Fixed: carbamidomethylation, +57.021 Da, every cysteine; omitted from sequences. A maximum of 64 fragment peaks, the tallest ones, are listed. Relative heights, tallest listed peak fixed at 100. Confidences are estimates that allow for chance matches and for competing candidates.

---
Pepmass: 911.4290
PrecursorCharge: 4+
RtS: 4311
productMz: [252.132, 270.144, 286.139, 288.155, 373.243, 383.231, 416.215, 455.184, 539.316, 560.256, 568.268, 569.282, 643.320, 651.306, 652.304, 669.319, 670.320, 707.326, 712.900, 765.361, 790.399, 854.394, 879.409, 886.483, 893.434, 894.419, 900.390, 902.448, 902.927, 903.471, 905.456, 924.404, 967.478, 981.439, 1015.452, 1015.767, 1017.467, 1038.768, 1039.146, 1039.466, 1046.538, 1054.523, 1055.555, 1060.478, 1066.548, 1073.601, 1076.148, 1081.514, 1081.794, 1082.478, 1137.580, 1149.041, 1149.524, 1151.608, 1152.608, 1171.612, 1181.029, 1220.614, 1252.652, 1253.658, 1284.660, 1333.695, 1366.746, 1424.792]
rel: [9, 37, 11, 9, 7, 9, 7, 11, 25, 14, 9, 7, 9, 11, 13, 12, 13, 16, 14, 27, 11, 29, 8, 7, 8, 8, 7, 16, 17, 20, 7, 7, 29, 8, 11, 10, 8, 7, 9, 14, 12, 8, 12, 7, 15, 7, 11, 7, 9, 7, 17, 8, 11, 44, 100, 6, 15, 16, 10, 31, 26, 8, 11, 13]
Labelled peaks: 270.144 b3-H2O | 286.139 int PTS | 288.155 b3 | 383.231 b4-H2O | 416.215 int SSIQ | 560.256 y4 | 707.326 y5 | 790.399 y13-H2O^2 | 854.394 y6 | 900.390 y24^3 | 967.478 y7 | 981.439 y27^3 | 1066.548 y8 | 1137.580 y9 | 1181.029 y20^2 | 1220.614 y10-CH4SO | 1333.695 y11-CH4SO
Candidates:
1) ISSIQATTAAGSGHPTSCCSAAEIM[Oxidation]AVLFFHTM[Oxidation]R - strong, 90%
Mods: oxidation on M25 and oxidation on M33
Mass error: +3.7 ppm
Intensity explained: 28%
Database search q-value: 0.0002
Protein match: Transketolase (Tkt, P40142)
Position in protein: 24-57
Species: Mus musculus
Observed mass: 3641.687 Da
Order taken from the database: I1-S3, I4-T7, T8-A10, G11-H14, P15-M25, H31-R34
Probable second peptide in the scan: DGPNALTPPPTTPEWVK/2 at m/z 910.47, with 455.184 b5 | 568.268 b6 | 669.319 b7 | 1151.608 y10 | 1252.652 y11

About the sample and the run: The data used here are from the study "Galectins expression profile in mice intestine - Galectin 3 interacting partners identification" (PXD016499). Derived from Mus musculus. The sample: strain: C57BL/6; material: jejunum enterocytes. Digested with trypsin. Peptides were fragmented with HCD.